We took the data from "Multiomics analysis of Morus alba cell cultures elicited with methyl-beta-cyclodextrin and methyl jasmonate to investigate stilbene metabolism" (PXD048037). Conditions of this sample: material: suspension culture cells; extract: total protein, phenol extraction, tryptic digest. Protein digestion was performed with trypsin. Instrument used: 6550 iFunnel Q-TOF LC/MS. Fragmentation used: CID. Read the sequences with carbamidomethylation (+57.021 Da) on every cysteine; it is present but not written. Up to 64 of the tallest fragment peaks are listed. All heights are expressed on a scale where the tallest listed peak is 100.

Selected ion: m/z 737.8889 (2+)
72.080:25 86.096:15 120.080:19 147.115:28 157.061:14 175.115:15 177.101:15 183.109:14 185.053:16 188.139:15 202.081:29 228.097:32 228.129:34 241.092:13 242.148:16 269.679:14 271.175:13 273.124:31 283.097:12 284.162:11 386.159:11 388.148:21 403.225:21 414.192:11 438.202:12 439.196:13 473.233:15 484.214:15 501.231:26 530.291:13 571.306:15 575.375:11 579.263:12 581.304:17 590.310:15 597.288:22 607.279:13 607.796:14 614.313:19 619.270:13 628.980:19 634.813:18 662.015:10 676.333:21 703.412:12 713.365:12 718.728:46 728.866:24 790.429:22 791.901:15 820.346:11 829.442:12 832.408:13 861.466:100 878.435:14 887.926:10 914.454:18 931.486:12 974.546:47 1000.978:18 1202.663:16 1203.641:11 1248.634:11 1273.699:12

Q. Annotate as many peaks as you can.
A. 861.466 y8 | 974.546 y9 | 273.124 b3 | 202.081 b2 | 147.115 y1 | 501.231 b5 | 790.429 y7 | 597.288 b6-NH3 | 388.148 b4 | 614.313 b6 | 185.053 b2-NH3 | 1202.663 y11 | 590.310 y5 | 86.096 imm L/I | 473.233 a5 | 703.412 y6 | 1273.699 y12

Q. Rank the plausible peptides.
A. SNADLIASLTLNDK (confidence 99%)

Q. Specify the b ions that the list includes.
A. b2, b3, b4, b5 and b6.

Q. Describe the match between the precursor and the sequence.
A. Error -2.9 ppm vs. calculated m/z 737.8910.

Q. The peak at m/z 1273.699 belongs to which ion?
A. The ion at m/z 1273.699 is y12, corresponding to the last 12 residues (ADLIASLTLNDK), charge 1+.

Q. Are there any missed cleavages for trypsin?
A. No missed cleavages.